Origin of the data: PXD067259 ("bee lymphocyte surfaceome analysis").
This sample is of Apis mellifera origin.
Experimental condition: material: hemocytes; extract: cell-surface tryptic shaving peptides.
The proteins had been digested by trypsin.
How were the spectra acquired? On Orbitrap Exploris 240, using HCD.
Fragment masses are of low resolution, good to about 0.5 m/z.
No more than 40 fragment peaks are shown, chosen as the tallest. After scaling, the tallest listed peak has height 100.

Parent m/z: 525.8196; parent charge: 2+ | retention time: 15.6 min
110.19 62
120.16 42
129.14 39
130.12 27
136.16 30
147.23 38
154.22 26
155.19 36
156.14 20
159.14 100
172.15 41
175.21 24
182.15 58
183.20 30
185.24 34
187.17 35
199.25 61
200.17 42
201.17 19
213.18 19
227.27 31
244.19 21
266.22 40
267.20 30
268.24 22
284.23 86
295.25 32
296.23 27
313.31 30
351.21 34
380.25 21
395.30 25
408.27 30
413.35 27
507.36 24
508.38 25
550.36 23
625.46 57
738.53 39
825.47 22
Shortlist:
  QAIIVIEHK - 99%
Modified residues: none; Formula: C48H83N13O13; Theoretical neutral mass: 1049.6233 Da; Matched intensity: 46%; Bond coverage: 5 of 8; Protein's organism: Apis mellifera; Observed mass: 1049.625 Da; Residues whose order the peaks leave open: Q1-I3, V5-I6
Matched peaks: 284.23 (y2); 110.19 (imm(H)); 182.15 (b2-H2O); 625.46 (y5); 172.15 (a2); 266.22 (y2-H2O); 738.53 (y6); 129.14 (y1-H2O); 147.23 (y1); 295.25 (b3-H2O); 313.31 (b3); 408.27 (b4-H2O); 413.35 (y3); 395.30 (y3-H2O); 508.38 (b5-NH3 or y4-H2O); 507.36 (b5-H2O)